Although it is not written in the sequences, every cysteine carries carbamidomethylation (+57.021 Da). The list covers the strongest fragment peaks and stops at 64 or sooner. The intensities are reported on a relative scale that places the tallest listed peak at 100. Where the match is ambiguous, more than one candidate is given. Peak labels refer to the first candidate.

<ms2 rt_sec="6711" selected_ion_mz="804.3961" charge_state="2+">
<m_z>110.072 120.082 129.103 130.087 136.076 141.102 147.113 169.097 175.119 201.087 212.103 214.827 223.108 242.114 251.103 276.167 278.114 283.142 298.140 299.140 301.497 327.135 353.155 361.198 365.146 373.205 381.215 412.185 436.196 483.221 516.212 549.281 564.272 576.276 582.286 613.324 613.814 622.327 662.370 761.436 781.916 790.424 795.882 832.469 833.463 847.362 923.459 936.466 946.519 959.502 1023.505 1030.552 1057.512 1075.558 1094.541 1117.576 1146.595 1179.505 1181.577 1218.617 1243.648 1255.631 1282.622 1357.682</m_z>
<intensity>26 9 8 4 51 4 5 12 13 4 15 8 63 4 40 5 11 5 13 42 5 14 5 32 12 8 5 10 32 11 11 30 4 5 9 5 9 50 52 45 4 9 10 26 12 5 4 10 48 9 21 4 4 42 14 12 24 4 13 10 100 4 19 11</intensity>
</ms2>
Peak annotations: 175.12: y_1 +R; 276.17: y_2 +T; 436.20: y_3 +C; 549.28: y_4 +L; 662.37: y_5 +L; 761.44: y_6 +V; 832.47: y_7 +A; 946.52: y_8 +N; 1075.56: y_9 +E; 1146.60: y_10 +A; 1243.65: y_11 +P; 622.33: y_11++; 1357.68: y_12 +N; 251.10: b_2 +SY; 365.15: b_3 +N; 847.36: b_8; 613.32: y_11-H2O++; 613.81: y_11-NH3++; 516.21: b_5-NH3; 223.11: a_2; 795.88: prec-NH3++; 141.10: int. PA-CO; 169.10: int. PA; 201.09: int. AE; 212.10: int. NP; 278.11: int. YN; 283.14: int. NPA; 298.14: int. PAE; 412.19: int. NPAE; 483.22: int. PAENA; 582.29: int. PAENAV; 136.08: immonium Y
Best candidate: SYNPAENAVLLCTR
Estimated probability: 0.99
PTMs: only the fixed ones
Elemental formula: C68H110N20O23S
Error: +0.2 ppm
Explained intensity: 70%
Backbone bonds with an ion: 12 of 13
Measured neutral mass: 1606.778 Da

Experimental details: Recorded for this sample: organism: Gallus gallus; fraction: high-pH fraction 7. Protease used: trypsin. Which instrument and fragmentation? Q Exactive and HCD.